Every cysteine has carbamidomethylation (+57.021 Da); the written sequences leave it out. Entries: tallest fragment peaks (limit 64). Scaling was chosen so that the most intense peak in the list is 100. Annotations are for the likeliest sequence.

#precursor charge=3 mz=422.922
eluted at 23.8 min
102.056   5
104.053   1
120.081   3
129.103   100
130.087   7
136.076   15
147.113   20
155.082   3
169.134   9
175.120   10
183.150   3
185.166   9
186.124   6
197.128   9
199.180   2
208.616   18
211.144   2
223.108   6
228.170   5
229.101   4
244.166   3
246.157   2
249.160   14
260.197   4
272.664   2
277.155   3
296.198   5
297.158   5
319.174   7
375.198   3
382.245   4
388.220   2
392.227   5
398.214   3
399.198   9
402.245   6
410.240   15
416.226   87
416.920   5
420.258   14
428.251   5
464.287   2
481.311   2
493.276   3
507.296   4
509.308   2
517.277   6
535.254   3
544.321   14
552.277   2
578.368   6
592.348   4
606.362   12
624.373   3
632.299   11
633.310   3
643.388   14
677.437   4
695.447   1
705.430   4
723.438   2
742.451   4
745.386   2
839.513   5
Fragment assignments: {"a1": 102.06, "int(PG)": 155.08, "int(PV-CO)": 169.13, "y1": 175.12, "int(LP-CO)": 183.15, "int(GK)": 186.12, "int(PV)": 197.13, "y4 2+": 208.62, "int(LP)": 211.14, "int(VK)": 228.17, "y5 2+": 272.66, "int(PVV)": 296.20, "b3-H2O": 297.16, "y3": 319.17, "int(VKPG)": 382.25, "y4-H2O": 398.21, "y4-NH3": 399.20, "b4-H2O": 410.24, "y4": 416.23, "prec-H2O 3+": 416.92, "y8 2+": 420.26, "b4": 428.25, "b5-H2O": 507.30, "y5": 544.32, "int(PVVKPG)": 578.37, "b6-H2O": 606.36, "b6": 624.37, "y6": 643.39, "a7": 695.45, "b7-H2O": 705.43, "b7": 723.44, "y7": 742.45, "y8": 839.51}
Suggested sequence: EGKLPVVKPGSR
P(correct): 99%
Formula: C56H99N17O16; Calculated mass: 1265.7456 Da; Intensity explained: 54%; Bonds covered: 7 of 11; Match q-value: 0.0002

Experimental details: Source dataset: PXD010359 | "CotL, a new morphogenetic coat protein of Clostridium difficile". The sample was prepared from Clostridioides difficile 630. Experimental condition: strain: 630; material: spores; extract: total spore proteins, urea 8 M. Enzymatic digestion was performed using trypsin. The instrument in this experiment was Q Exactive HF; ions were fragmented by HCD.